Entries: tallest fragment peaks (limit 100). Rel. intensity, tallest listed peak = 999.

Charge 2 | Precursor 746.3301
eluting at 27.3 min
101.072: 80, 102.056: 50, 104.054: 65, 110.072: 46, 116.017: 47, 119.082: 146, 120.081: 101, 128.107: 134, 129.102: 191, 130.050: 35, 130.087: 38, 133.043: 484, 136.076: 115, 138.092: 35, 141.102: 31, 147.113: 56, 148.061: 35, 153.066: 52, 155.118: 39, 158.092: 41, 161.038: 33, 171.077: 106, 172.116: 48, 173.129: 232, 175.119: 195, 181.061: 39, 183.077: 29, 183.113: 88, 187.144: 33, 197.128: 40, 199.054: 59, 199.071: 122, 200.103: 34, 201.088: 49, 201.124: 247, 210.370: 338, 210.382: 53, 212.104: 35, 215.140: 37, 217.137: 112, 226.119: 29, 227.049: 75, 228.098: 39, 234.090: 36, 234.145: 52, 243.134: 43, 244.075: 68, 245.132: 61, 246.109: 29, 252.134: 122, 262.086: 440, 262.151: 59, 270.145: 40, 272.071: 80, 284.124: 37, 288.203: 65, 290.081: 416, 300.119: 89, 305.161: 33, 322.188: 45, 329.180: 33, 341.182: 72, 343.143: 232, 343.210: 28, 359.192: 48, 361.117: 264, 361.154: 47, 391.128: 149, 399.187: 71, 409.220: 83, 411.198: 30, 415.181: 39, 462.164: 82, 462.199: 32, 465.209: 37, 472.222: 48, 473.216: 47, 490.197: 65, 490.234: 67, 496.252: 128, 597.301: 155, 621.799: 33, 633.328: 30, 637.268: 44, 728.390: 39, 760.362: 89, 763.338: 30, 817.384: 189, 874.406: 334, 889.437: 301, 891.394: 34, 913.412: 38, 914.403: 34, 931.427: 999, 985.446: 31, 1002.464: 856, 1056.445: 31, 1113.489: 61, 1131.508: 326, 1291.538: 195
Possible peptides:
1. VTC[Carbamidomethyl]EAGGGYTSSFR - secure
PTMs: carbamidomethylation on C3
Monoisotopic mass: 1490.6460 Da
Explained intensity: 65%
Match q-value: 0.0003
Protein: Uncharacterized protein (BOX15_Mlig004023g1, A0A267E625)
Protein's organism: Macrostomum lignano
Precursor neutral mass: 1490.646 Da
Residues whose order the peaks leave open: V1-T2
Explained peaks: y9 931.427, y10 1002.464, immonium C(cam) 133.043, int(TC[Carbamidomethyl]) 262.086, int(C[Carbamidomethyl]E) 290.081, y8 874.406, y11 1131.508, int(C[Carbamidomethyl]EA) 361.117, b2 201.124, b3-18 343.143, a2 173.129, y1 175.119, y12 1291.538, y7 817.384, y5 597.301, int(TC[Carbamidomethyl]E) 391.128, y4 496.252, immonium Y 136.076, immonium F 120.081, y6 760.362, b2-18 183.113, y3 409.220, int(TC[Carbamidomethyl]EA) 462.164, int(C[Carbamidomethyl]E-18) 272.071, int(TC[Carbamidomethyl]-18) 244.075, b4 490.197, y11-18 1113.489, immonium E 102.056, int(EA) 201.088, b3 361.154, y2 322.188, y12-18^2 637.268, y1-17 158.092, y9-18 913.412, int(TC[Carbamidomethyl]-28) 234.090, y9-17 914.403, y2-17 305.161, a4 462.199, y10-17 985.446, int(EA-18) 183.077

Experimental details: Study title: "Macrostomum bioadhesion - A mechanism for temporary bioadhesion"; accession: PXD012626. This one is from Macrostomum lignano. The digest was prepared with trypsin. Instrument: Q Exactive; fragmentation: HCD.